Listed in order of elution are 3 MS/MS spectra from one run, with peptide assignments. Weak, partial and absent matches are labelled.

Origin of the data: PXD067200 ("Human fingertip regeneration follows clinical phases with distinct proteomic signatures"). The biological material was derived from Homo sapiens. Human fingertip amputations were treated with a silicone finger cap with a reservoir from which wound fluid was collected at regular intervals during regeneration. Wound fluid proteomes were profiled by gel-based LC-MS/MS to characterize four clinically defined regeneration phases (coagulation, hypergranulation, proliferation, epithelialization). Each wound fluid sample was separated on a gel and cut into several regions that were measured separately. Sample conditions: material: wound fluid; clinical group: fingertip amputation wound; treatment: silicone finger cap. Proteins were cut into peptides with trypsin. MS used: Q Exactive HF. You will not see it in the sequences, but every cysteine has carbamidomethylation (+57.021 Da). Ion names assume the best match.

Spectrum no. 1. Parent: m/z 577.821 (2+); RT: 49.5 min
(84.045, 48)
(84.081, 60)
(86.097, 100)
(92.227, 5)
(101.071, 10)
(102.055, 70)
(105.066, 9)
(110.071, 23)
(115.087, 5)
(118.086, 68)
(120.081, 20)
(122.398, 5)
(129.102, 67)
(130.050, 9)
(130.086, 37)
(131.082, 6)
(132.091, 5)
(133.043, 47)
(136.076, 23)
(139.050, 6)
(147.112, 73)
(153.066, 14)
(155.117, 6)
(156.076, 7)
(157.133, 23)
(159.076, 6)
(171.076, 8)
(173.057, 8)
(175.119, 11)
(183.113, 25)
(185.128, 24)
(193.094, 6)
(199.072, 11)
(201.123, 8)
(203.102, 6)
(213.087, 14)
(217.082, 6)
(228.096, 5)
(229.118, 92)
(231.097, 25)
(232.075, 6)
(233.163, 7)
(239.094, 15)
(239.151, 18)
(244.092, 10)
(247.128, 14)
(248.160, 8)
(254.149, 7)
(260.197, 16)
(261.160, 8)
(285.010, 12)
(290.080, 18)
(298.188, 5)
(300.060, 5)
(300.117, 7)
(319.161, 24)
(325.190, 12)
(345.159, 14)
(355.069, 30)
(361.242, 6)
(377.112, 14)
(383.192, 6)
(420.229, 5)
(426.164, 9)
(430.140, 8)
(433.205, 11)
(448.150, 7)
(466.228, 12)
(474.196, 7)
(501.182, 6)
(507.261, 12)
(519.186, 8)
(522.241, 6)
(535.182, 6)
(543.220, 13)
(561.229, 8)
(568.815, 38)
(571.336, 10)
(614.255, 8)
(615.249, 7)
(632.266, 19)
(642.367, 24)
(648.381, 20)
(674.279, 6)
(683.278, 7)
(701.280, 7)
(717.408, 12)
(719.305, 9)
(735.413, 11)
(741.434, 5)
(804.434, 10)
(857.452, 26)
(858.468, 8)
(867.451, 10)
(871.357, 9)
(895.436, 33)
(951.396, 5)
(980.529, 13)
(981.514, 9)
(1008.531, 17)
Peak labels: none made
Assignment: not identified
Precursor neutral mass: 1153.627 Da

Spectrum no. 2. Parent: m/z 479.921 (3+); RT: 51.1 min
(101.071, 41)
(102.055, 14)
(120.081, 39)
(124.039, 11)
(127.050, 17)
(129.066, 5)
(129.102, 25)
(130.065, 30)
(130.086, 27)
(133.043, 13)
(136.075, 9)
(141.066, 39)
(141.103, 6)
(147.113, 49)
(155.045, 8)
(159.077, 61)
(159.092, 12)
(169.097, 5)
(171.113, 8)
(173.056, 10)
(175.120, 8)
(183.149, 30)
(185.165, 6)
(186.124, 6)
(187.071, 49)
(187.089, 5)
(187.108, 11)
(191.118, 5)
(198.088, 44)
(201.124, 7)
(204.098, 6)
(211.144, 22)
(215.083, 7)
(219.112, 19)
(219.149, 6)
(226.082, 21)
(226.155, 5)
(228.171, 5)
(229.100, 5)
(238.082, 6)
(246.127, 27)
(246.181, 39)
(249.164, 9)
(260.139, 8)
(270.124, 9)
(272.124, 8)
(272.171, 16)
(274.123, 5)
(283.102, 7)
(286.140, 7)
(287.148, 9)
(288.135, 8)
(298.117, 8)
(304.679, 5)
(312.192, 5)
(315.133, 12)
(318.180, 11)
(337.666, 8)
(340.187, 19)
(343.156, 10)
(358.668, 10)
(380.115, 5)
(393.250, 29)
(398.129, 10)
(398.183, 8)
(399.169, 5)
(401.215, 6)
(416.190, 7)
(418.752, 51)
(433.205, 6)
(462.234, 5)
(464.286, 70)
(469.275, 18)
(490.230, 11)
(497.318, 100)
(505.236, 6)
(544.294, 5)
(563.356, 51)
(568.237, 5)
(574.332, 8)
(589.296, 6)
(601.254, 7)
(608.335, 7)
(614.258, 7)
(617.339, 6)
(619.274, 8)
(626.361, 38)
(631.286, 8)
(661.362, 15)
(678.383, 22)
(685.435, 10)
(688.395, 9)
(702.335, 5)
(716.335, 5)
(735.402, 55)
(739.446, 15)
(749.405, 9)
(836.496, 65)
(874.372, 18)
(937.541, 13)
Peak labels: y1 175.120, y2 272.171, y4 497.318, y4^2 249.164, y5 626.361, y6 739.446, y7 836.496, y7^2 418.752, y8 937.541, y8^2 469.275, b2 187.071, b3 315.133, y5-H2O^2 304.679, y10-H2O^2 617.339, a2 159.077, TPI internal 312.192, PIE internal 340.187, QWT-H2O internal 398.183, QWT internal 416.190, immonium Q 101.071, immonium E 102.055, immonium W 159.092
Assignment: GEQWTPIEPKPR (99%)
PTMs: none | Bonds covered: 9 of 11 | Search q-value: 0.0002 | Precursor neutral mass: 1436.741 Da | Order not fixed by the main ion series: G1-E2, P9-K10

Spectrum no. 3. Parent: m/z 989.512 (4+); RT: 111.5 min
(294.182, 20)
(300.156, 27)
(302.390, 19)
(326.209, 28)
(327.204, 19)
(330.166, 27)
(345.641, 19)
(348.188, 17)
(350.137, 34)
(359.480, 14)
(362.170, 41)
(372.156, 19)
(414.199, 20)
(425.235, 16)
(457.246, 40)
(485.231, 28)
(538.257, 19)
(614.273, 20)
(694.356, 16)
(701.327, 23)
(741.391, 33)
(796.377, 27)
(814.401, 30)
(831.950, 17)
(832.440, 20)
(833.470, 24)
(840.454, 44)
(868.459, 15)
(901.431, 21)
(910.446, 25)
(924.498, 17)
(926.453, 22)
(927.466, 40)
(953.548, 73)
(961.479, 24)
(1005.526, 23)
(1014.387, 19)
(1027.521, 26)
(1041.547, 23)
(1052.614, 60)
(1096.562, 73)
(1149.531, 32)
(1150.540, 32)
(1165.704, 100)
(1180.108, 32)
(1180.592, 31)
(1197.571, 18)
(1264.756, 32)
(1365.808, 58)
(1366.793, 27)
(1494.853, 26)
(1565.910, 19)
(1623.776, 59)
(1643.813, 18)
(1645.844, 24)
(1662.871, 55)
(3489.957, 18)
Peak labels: none made
Assignment: none found
Precursor neutral mass: 3954.019 Da